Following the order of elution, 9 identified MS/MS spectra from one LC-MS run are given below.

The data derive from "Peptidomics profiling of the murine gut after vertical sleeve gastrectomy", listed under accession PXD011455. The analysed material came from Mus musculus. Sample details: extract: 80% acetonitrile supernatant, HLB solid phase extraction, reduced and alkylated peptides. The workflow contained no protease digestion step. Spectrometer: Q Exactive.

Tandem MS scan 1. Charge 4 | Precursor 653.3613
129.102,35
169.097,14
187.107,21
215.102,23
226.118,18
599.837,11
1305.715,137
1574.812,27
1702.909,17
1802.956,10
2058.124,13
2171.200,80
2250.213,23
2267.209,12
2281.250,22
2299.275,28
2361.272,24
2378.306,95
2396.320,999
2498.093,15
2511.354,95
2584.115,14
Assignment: VDPQIQKVKSQEREQIKSLNDK, 0.90
Annotation: 129.102 -> y1-H2O, 187.107 -> a2, 215.102 -> b2, 226.118 -> PQ internal, 599.837 -> y20++++, 1305.715 -> p++, 1574.812 -> y13, 1702.909 -> y14, 2058.124 -> y17, 2171.200 -> y18, 2281.250 -> y19-H2O, 2299.275 -> y19, 2378.306 -> y20-H2O, 2396.320 -> y20, 2511.354 -> y21

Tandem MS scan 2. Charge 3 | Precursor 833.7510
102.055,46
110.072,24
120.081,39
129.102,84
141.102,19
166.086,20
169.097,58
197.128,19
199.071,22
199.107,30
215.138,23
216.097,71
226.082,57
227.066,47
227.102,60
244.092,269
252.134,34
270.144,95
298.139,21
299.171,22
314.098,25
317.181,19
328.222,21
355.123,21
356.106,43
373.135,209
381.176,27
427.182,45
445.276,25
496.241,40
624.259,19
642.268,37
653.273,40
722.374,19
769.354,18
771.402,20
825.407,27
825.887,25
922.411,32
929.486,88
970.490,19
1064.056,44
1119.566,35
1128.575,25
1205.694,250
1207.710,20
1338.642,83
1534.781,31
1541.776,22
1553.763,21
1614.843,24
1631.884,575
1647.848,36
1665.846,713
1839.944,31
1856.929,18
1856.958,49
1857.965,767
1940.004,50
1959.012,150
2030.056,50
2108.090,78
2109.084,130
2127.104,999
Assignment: NEEPATPEPEAEPPRAPELKQGL, 0.90
Annotation: 102.055 -> Imm-E, 141.102 -> PA-CO internal, 169.097 -> PA internal, 199.107 -> TP internal, 216.097 -> a2, 226.082 -> b2-H2O, 227.066 -> b2-NH3, 227.102 -> EP internal, 244.092 -> b2, 252.134 -> PAT-H2O internal, 270.144 -> PAT internal, 298.139 -> EPA internal, 299.171 -> y3-H2O, 317.181 -> y3, 355.123 -> b3-H2O, 356.106 -> b3-NH3, 373.135 -> b3, 427.182 -> EEPA internal, 445.276 -> y4, 496.241 -> PATPE internal, 624.259 -> b6-H2O, 642.268 -> b6, 653.273 -> PEPEAE internal, 929.486 -> y17++, 1064.056 -> y20++, 1119.566 -> y21-H2O++, 1128.575 -> y21++, 1205.694 -> y11, 1614.843 -> y15-NH3, 1631.884 -> y15, 1839.944 -> y17-H2O, 1857.965 -> y17, 1959.012 -> y18, 2030.056 -> y19, 2109.084 -> y20-H2O, 2127.104 -> y20

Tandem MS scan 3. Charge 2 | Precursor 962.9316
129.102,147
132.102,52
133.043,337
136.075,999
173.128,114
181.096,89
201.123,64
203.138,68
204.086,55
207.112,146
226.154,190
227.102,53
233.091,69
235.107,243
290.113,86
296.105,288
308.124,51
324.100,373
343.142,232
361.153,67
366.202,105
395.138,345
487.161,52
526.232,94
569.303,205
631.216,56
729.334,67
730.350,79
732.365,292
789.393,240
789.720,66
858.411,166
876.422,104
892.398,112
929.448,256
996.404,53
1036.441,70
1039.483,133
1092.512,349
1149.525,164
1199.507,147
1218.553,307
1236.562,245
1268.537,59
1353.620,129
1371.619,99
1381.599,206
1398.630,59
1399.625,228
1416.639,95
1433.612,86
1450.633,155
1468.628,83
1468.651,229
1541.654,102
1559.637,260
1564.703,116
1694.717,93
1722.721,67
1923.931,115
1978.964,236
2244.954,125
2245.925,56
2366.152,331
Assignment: ISC(cam)PKGSQAYGSYC(cam)YAL, 0.99
Annotation: 132.102 -> y1, 133.043 -> Imm-C(cam), 136.075 -> Imm-Y, 173.128 -> a2, 201.123 -> b2, 203.138 -> y2, 207.112 -> AY-CO internal, 226.154 -> PK internal, 235.107 -> AY internal, 290.113 -> YGS-H2O internal, 296.105 -> YC(cam)-CO internal, 308.124 -> YGS internal, 324.100 -> YC(cam) internal, 343.142 -> b3-H2O, 361.153 -> b3, 366.202 -> y3, 395.138 -> C(cam)YA internal, 487.161 -> YC(cam)Y internal, 526.232 -> y4, 569.303 -> PKGSQA internal, 730.350 -> b7, 858.411 -> b8, 929.448 -> b9, 996.404 -> y8, 1092.512 -> b10, 1149.525 -> b11, 1218.553 -> b12-H2O, 1236.562 -> b12, 1399.625 -> b13, 1450.633 -> y13-NH3, 1541.654 -> b14-H2O, 1564.703 -> y14, 1694.717 -> a15, 1722.721 -> b15

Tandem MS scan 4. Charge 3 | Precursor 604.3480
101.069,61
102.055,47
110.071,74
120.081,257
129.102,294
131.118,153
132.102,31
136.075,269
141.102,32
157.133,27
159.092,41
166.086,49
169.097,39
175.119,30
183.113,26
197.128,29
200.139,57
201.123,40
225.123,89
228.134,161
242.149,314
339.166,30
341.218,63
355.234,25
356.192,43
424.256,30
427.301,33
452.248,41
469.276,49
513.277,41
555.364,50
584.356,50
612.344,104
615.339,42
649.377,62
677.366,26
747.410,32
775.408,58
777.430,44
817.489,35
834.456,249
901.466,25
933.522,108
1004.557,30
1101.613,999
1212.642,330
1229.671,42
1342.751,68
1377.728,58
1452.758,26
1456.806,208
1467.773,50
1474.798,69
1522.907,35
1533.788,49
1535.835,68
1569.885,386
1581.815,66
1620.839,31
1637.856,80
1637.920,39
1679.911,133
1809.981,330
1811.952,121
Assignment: LQLNIQPAVGQFQKAR, 0.99
Annotation: 101.069 -> Imm-Q, 120.081 -> Imm-F, 141.102 -> PA-CO internal, 169.097 -> PA internal, 175.119 -> y1, 200.139 -> KA internal, 225.123 -> b2-NH3, 228.134 -> LN internal, 242.149 -> b2, 341.218 -> LNI internal, 355.234 -> b3, 356.192 -> QLN internal, 452.248 -> b4-NH3, 469.276 -> b4, 615.339 -> y11++, 649.377 -> y5, 777.430 -> y6, 834.456 -> y7, 933.522 -> y8, 1004.557 -> y9, 1101.613 -> y10, 1212.642 -> y11-NH3, 1229.671 -> y11, 1342.751 -> y12, 1456.806 -> y13, 1569.885 -> y14

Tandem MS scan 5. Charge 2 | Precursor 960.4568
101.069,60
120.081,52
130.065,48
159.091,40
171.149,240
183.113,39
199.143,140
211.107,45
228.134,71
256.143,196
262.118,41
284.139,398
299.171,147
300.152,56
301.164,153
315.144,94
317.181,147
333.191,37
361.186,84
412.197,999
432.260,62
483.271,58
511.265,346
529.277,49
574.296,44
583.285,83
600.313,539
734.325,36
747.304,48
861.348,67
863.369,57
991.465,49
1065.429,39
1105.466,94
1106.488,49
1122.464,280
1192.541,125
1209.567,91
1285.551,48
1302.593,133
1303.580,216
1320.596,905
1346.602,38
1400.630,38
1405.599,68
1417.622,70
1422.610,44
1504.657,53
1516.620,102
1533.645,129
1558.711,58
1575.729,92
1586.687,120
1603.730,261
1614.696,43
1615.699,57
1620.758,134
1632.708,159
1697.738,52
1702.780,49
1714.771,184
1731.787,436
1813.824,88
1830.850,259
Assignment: VVGGFNC(cam)EKNSQPWQVA, 0.99
Annotation: 120.081 -> Imm-F, 159.091 -> Imm-W, 171.149 -> a2, 199.143 -> b2, 228.134 -> QV internal, 256.143 -> PW-CO internal, 262.118 -> FN internal, 284.139 -> PW internal, 299.171 -> y3-H2O, 300.152 -> y3-NH3, 315.144 -> WQ internal, 317.181 -> y3, 361.186 -> VGGF internal, 412.197 -> QPW internal, 511.265 -> PWQV internal, 529.277 -> y9++, 574.296 -> b6, 583.285 -> y5-NH3, 600.313 -> y5, 734.325 -> b7, 863.369 -> b8, 991.465 -> b9, 1192.541 -> b11, 1302.593 -> b12-H2O, 1303.580 -> b12-NH3, 1320.596 -> b12, 1346.602 -> y11, 1400.630 -> b13-NH3, 1575.729 -> a14, 1586.687 -> b14-NH3, 1603.730 -> b14, 1714.771 -> b15-NH3, 1731.787 -> b15, 1813.824 -> b16-NH3, 1830.850 -> b16

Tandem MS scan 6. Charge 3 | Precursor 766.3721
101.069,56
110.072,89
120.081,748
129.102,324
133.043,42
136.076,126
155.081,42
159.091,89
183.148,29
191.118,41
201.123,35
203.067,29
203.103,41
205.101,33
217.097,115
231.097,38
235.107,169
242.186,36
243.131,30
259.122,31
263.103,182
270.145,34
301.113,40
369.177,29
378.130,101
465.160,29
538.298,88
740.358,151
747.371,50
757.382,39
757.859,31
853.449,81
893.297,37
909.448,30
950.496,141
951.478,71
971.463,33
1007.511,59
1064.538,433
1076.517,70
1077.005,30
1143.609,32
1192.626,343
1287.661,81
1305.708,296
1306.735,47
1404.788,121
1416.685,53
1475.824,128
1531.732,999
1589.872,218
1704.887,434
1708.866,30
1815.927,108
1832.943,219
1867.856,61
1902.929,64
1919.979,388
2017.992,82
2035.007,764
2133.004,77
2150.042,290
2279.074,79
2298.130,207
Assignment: FDDSQDNAVLKGGPLSDSYRL, 0.99
Annotation: 101.069 -> Imm-Q, 120.081 -> Imm-F, 136.076 -> Imm-Y, 155.081 -> GP internal, 201.123 -> LS internal, 203.067 -> DS internal, 235.107 -> a2, 242.186 -> LK internal, 263.103 -> b2, 301.113 -> DNA internal, 378.130 -> b3, 465.160 -> b4, 538.298 -> y4, 740.358 -> y6, 853.449 -> y7, 950.496 -> y8, 951.478 -> y18-H2O++, 1007.511 -> y9, 1064.538 -> y10, 1192.626 -> y11, 1305.708 -> y12, 1404.788 -> y13, 1475.824 -> y14, 1589.872 -> y15, 1704.887 -> y16, 1815.927 -> y17-NH3, 1832.943 -> y17, 1902.929 -> y18-NH3, 1919.979 -> y18, 2017.992 -> y19-NH3, 2035.007 -> y19, 2133.004 -> y20-NH3, 2150.042 -> y20

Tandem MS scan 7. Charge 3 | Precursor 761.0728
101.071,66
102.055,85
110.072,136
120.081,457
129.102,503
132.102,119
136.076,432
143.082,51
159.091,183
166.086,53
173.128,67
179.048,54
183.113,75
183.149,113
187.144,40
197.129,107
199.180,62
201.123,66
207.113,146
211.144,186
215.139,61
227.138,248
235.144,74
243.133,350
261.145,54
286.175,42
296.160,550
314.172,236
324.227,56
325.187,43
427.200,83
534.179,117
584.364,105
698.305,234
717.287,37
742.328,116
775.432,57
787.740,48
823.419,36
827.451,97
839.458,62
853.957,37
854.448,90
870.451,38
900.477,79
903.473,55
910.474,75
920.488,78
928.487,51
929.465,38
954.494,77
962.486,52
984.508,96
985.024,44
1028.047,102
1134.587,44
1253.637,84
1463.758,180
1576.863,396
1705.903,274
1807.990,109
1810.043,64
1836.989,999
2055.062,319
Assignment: (ac)-ALSMPLNGLKEEDKEPLIEL, 0.90
Annotation: 102.055 -> Imm-E, 132.102 -> y1, 227.138 -> b2, 243.133 -> y2-H2O, 261.145 -> y2, 286.175 -> a3, 296.160 -> b3-H2O, 314.172 -> b3, 324.227 -> PLI internal, 325.187 -> PLN internal, 427.200 -> b4-H2O, 584.364 -> y5, 954.494 -> b17++, 984.508 -> y17++, 1028.047 -> y18++, 1836.989 -> y16, 2055.062 -> y18

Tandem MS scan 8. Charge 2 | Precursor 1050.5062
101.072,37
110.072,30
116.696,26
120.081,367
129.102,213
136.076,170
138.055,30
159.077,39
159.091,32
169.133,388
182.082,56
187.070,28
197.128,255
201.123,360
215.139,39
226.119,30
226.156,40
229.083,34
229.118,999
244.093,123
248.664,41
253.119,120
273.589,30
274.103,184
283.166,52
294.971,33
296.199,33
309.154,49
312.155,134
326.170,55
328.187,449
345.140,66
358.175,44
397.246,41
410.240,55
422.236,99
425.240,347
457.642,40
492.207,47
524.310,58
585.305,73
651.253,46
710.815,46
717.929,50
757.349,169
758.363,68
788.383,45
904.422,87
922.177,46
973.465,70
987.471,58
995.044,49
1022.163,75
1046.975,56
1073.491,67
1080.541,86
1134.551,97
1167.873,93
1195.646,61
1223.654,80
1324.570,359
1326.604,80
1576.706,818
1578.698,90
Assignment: DLVPVPPNLYGDFFTGDAY, 0.90
Annotation: 120.081 -> Imm-F, 136.076 -> Imm-Y, 159.077 -> TG internal, 169.133 -> VP-CO internal, 182.082 -> y1, 187.070 -> DA internal, 197.128 -> VP internal, 201.123 -> a2, 229.118 -> b2, 244.093 -> GDA internal, 253.119 -> y2, 274.103 -> TGD internal, 296.199 -> VPV internal, 309.154 -> PPN internal, 328.187 -> b3, 345.140 -> TGDA internal, 397.246 -> a4, 425.240 -> b4, 524.310 -> b5, 585.305 -> PPNLY internal, 1576.706 -> y14

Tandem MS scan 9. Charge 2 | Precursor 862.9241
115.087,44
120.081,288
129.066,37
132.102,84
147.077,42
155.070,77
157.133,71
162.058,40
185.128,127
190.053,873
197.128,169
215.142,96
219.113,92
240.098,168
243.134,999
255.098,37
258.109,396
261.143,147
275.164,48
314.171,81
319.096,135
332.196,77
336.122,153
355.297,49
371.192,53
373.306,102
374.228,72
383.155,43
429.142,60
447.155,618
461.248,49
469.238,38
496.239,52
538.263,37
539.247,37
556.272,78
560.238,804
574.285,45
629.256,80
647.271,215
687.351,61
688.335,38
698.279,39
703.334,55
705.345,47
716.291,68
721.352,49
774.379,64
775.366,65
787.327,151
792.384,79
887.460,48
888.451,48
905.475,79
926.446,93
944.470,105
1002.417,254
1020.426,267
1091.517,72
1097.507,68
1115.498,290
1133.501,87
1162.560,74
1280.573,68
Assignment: (ac)-M(ox)EQLSSANTLFALEL, 0.99
Annotation: 120.081 -> Imm-F, 132.102 -> y1, 157.133 -> AL-CO internal, 162.058 -> a1, 185.128 -> AL internal, 190.053 -> b1, 219.113 -> FA internal, 240.098 -> EQ-H2O internal, 243.134 -> y2-H2O, 255.098 -> b2-CH4SO, 258.109 -> EQ internal, 261.143 -> y2, 314.171 -> ALE internal, 319.096 -> b2, 332.196 -> LFA internal, 371.192 -> EQL internal, 374.228 -> y3, 383.155 -> b3-CH4SO, 429.142 -> b3-H2O, 447.155 -> b3, 496.239 -> b4-CH4SO, 560.238 -> b4, 629.256 -> b5-H2O, 647.271 -> b5, 716.291 -> b6-H2O, 787.327 -> b7-H2O, 1002.417 -> b9-H2O, 1020.426 -> b9, 1115.498 -> b10-H2O, 1280.573 -> b11